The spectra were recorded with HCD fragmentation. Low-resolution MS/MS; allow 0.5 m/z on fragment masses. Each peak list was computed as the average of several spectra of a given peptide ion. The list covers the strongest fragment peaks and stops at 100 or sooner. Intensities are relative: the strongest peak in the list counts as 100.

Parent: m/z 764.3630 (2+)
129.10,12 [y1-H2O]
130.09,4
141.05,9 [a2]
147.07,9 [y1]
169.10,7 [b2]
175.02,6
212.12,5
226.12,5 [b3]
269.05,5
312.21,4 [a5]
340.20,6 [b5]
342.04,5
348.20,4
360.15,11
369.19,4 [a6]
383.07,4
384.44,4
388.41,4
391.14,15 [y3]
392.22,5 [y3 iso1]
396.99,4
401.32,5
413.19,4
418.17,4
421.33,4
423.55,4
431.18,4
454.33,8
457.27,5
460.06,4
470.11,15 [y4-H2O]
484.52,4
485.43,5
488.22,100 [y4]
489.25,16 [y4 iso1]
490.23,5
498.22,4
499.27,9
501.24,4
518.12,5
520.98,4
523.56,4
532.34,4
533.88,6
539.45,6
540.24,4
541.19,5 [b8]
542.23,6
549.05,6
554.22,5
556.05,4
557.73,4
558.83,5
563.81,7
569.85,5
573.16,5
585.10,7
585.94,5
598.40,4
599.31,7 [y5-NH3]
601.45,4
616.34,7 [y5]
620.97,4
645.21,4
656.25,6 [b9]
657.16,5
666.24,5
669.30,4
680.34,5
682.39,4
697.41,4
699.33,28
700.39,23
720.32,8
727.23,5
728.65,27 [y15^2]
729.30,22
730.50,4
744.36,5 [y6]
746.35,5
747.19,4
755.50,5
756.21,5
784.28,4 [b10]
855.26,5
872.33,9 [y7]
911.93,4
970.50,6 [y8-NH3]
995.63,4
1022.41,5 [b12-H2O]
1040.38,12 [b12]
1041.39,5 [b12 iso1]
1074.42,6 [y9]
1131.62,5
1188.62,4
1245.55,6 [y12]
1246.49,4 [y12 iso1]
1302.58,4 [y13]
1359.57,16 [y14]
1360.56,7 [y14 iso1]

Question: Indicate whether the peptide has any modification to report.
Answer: Modifications to report: none.

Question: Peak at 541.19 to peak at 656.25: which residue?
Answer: For a gap of 115.06, the match is aspartate (D), with residue mass 115.03.

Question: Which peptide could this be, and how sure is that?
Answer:
#1 APGGGGGSDQQQPPFK (0.99)

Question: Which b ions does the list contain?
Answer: b2, b3, b5, b8, b9, b10 and b12.

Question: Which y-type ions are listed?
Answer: y1, y3, y4, y5, y6, y7, y9, y12, y13, y14 and y15.